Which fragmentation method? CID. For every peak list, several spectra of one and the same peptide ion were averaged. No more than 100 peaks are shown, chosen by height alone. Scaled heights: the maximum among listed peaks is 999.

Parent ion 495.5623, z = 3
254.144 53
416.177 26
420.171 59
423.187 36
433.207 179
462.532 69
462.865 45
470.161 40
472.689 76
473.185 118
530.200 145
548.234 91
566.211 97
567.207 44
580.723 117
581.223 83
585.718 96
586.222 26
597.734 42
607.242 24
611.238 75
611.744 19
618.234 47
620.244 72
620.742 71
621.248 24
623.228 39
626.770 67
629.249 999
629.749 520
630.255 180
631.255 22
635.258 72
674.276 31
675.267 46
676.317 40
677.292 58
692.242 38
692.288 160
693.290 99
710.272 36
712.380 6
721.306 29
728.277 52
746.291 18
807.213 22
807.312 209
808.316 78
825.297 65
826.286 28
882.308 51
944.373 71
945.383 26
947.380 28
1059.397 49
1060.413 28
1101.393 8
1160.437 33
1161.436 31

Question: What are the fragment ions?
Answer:
433.207	y5
548.234	y6
635.258	y7
692.288	y8
807.312	y9
944.373	y10
472.689	y10++
1059.397	y11
530.200	y11++
1160.437	y12
580.723	y12++
629.249	y13++
462.532	y14+++
416.177	y5-NH3
618.234	y7-NH3
674.276	y8-H2O
675.267	y8-NH3
620.244	y13-H2O++
566.211	internal-PTDHD
623.228	internal-PTDHDG
462.865	y14+++ M+1
567.207	internal-PTDHD M+1
581.223	y12++ M+1
620.742	y13-H2O++ M+1
621.248	y13-H2O++ M+2
629.749	y13++ M+1
630.255	y13++ M+2
693.290	y8 M+1
808.316	y9 M+1
945.383	y10 M+1
1060.413	y11 M+1
1161.436	y12 M+1

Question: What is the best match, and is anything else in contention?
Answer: VKPTDHDGSN(+0.98)GGSGR
Estimated probability: 99%